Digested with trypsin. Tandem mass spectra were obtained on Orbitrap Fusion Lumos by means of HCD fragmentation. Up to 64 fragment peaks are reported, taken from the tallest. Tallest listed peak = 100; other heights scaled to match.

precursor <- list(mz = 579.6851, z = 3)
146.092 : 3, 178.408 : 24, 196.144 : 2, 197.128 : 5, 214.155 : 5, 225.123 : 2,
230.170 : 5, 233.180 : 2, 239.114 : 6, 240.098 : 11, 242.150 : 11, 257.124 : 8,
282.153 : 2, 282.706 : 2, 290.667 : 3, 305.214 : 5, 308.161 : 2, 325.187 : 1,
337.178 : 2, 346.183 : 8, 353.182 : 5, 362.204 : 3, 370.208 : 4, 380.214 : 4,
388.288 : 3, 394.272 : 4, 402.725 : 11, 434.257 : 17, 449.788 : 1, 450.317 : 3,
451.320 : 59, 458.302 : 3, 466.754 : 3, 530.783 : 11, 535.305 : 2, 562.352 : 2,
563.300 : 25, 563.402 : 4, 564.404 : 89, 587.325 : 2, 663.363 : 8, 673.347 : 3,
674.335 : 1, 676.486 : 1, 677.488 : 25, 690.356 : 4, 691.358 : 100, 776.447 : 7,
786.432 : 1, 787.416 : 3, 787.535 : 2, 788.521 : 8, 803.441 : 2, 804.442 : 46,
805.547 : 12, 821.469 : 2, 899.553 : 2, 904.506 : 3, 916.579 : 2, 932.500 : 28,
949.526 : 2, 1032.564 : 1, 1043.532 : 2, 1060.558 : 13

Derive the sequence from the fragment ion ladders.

Precursor at m/z 579.6851 and 3+, hence neutral mass 1736.033 Da.

y series (read from the C-terminus; start 19.018, water plus a proton):
y1 451.320: +432.302 = K(+304.21)
y2 564.404: +113.084 = L/I
y3 677.488: +113.084 = L/I
y4 805.547: +128.059 = Q
Beyond the last y ion, up to the whole peptide (MH+): 931.49 = a gap (residues unknown)

b series from the N-terminal end, starting value H+ (1.007):
b1 434.257: +433.250 = E with the terminal +304.21
b2 563.300: +129.043 = E
b3 691.358: +128.058 = Q
b4 804.442: +113.084 = L/I
b5 932.500: +128.058 = Q
b6 1060.558: +128.058 = Q
MH+ - H2O - last b ion: 658.47 = a gap (residues unknown)

(+304.21)-EEQLQQILK(+304.21), calculated mass 1736.033 Da, is the peptide that was matched. The ladders do not distinguish L from I.

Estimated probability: 0.99
Peak annotations: 214.155: internal QL-CO, 242.150: internal QL, 257.124: internal QQ, 282.706: y2(2+), 305.214: tag ion, 370.208: internal QLQ, 434.257: b1, 451.320: y1, 535.305: a2, 563.300: b2, 564.404: y2, 663.363: a3, 673.347: b3-H2O, 674.335: b3-NH3, 677.488: y3, 691.358: b3, 776.447: a4, 786.432: b4-H2O, 787.416: b4-NH3, 787.535: y4-H2O, 788.521: y4-NH3, 804.442: b4, 805.547: y4, 904.506: a5, 916.579: y5-NH3, 932.500: b5, 1032.564: a6, 1043.532: b6-NH3, 1060.558: b6